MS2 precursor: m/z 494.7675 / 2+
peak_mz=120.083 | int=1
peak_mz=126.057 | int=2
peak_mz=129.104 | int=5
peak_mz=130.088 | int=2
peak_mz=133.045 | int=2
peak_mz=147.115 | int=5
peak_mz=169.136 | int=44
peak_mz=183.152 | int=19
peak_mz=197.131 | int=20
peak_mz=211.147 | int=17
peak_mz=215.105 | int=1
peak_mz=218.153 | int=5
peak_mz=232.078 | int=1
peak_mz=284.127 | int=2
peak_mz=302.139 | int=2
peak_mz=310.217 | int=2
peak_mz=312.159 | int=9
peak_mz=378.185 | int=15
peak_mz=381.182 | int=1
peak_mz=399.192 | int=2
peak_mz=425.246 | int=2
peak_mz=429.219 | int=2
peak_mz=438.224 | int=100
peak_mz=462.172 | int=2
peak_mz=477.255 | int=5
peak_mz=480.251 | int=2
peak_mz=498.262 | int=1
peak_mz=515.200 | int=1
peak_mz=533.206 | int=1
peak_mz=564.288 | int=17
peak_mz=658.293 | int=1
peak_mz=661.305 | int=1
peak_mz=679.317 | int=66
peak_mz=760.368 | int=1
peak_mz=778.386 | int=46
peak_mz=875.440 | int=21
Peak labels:
y8 2+: 438.224
y6: 679.317
y7: 778.386
PV-CO internal: 169.136
y8: 875.440
PV internal: 197.131
a2: 183.152
b2: 211.147
y5: 564.288
y3: 378.185
PVD internal: 312.159
y1-H2O: 129.104
y1: 147.115
y2: 218.153
y4: 477.255
y1-NH3: 130.088
b3: 310.217
PVDS internal: 399.192
y8-H2O 2+: 429.219
immonium C(cam): 133.045
DSVC[Carbamidomethyl] internal: 462.172
VDS internal: 302.139
VDS-H2O internal: 284.127
b4: 425.246
y7-NH3 2+: 381.182
PVDSVC[Carbamidomethyl] internal: 658.293
y6-H2O: 661.305
PVDSV internal: 498.262
C[Carbamidomethyl]A internal: 232.078
VD internal: 215.105
Peptide: LPVDSVC[Carbamidomethyl]AK
Certainty: almost certain
Molecular formula: C42H73N11O14S
Calculated monoisotopic mass: 987.5059 Da
Matched intensity: 98%
Backbone bonds with an ion: 8 of 8
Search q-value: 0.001
Source protein: Phosphoglycerate kinase (pgk, A0AAW9JT32)
Position in protein: 264-272
Protein's organism: Carnobacterium maltaromaticum
Specificity: one end was not made by the enzyme
Stretches of unproven order: none

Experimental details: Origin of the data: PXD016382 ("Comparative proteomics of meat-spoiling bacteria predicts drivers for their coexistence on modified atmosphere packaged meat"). Experimental condition: material: bacterial cells; medium: meat simulation medium; time: exponential growth phase. Digestion was done with trypsin. MS2 spectra: HCD, acquired on Q Exactive HF-X.